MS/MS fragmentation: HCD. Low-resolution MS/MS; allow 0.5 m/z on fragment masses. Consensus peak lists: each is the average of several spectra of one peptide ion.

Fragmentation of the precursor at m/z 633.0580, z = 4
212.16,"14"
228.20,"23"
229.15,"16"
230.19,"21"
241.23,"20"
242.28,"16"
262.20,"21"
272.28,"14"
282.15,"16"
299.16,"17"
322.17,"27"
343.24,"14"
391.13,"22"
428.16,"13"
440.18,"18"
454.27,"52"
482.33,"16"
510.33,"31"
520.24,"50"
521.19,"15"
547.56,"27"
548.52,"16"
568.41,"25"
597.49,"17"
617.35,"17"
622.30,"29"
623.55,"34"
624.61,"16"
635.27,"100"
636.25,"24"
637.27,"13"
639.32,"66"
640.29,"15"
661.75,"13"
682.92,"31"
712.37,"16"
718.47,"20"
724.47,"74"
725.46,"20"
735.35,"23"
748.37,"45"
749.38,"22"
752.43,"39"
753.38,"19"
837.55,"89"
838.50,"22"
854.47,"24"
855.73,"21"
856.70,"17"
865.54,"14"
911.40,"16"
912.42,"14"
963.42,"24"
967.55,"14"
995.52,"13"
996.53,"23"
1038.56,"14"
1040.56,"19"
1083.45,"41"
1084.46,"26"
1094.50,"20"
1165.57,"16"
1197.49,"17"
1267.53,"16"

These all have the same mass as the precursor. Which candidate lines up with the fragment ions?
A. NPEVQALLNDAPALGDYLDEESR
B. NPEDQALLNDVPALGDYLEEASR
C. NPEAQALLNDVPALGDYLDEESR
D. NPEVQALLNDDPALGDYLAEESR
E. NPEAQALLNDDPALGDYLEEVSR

The answer is A.

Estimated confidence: 0.99
Peaks accounted for: 212.16 (b2), 262.20 (y2), 391.13 (y3), 440.18 (b4), 520.24 (y4), 521.19 (y4 iso1), 568.41 (b5), 622.30 (b6-NH3), 635.27 (y5), 636.25 (y5 iso1), 639.32 (b6), 640.29 (b6 iso1), 682.92 (y12²⁺), 718.47 (y13²⁺), 735.35 (b7-NH3), 748.37 (y6), 749.38 (y6 iso1), 752.43 (b7 or b15²⁺), 865.54 (b8), 911.40 (y7), 996.53 (b19-H2O²⁺), 1083.45 (y9), 1084.46 (y9 iso1), 1094.50 (b10), 1165.57 (b11), 1267.53 (y11)